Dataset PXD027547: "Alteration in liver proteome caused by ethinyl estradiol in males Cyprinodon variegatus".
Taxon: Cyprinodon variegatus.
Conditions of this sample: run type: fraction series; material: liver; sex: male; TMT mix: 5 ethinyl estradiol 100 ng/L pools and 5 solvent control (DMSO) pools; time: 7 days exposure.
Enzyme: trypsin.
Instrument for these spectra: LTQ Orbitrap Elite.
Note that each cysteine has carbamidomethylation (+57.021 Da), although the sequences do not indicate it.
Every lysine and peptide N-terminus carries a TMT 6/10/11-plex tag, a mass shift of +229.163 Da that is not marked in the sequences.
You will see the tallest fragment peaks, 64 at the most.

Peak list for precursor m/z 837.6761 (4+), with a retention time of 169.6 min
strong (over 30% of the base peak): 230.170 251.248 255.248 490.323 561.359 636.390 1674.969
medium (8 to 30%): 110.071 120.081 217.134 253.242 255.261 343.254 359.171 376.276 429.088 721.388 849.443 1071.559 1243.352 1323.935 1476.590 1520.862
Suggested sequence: LFACQQDFSPFNVVAWHGNYTPYK (0.90)
Modifications: only the fixed ones | Molecular formula: C152[13C]8H225N35[15N]2O40S | Theoretical neutral mass: 3346.6639 Da | Matched intensity: 50% | Cleavages seen: 8 of 23 | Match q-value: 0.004 | Taxon: Cyprinodon variegatus | Residues whose order the peaks leave open: Q6-H17, G18-T21, P22-Y23
Ions assigned:
b3 561.359
y3 636.390
b2 490.323
intact tag 230.170
imm F 120.081
b5 849.443
y7 1071.559
b4 721.388
int PFN 359.171
b1 343.254
y1 376.276
imm H 110.071